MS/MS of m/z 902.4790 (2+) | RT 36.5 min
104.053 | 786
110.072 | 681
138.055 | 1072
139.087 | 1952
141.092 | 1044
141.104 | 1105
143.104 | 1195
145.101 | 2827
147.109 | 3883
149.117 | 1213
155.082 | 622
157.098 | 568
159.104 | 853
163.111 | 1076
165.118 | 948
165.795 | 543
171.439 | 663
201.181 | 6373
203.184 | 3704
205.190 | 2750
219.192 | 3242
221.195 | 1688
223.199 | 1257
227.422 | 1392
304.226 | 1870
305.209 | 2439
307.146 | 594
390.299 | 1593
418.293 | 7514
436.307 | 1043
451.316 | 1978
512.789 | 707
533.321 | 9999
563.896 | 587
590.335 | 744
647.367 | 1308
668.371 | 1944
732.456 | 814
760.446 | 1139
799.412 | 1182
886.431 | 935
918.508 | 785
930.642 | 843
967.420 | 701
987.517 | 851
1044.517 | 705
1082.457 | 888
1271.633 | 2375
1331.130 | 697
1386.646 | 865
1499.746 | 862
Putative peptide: (itraq8)-LN(deam)GGLGTSMGC(cam)K(itraq8) (prob. 99%)
Theoretical neutral mass: 1802.9480 Da | Mass error: -2.5 ppm | Share of listed intensity explained: 43% | Precursor neutral mass: 1802.943 Da
Fragment matches:
451.316 → y1
668.371 → y3
799.412 → y4
886.431 → y5
1044.517 → y7
1271.633 → y10
1386.646 → y11
418.293 → b1
533.321 → b2
590.335 → b3
647.367 → b4
760.446 → b5
918.508 → b7
987.517 → b8-H2O
390.299 → a1
732.456 → a5
104.053 → immonium M
305.209 → cleaved tag

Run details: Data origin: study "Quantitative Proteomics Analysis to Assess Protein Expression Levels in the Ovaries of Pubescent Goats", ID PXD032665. The sample was sourced from Capra hircus. Sample conditions: strain: Anhui white goat; material: ovary; itraq mix: prepubertal and pubertal ovaries. The protease used was trypsin. The data come from Q Exactive HF.